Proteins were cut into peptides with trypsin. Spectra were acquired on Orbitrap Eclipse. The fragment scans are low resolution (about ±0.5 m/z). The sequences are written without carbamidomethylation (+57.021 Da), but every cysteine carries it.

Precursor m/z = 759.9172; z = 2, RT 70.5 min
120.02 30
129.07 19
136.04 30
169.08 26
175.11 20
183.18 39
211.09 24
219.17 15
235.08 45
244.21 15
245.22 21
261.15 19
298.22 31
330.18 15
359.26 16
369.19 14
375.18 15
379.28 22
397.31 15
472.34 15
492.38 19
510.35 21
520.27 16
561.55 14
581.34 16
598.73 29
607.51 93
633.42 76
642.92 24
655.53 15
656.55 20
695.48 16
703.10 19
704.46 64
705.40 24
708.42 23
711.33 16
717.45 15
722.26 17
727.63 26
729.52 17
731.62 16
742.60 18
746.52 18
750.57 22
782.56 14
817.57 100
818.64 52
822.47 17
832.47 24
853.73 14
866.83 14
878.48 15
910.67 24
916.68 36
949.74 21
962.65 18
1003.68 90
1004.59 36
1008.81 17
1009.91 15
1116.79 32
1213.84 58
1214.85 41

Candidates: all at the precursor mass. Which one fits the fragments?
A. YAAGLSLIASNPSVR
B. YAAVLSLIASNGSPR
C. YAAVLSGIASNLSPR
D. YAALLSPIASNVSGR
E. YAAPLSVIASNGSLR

The answer is YAAPLSVIASNGSLR, option E. Matched b and y ions stand at 5 for A, 6 for B, 7 for C, 5 for D and 12 for E.

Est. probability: 0.99
Assigned peaks: 817.57: y8; 607.51: y12++; 1003.68: y10; 633.42: y6; 704.46: y7; 1213.84: y12; 818.64: y8 isotope; 235.08: b2; 1214.85: y12 isotope; 916.68: y9; 1004.59: y10 isotope; 1116.79: y11; 705.40: y7 isotope; 175.11: y1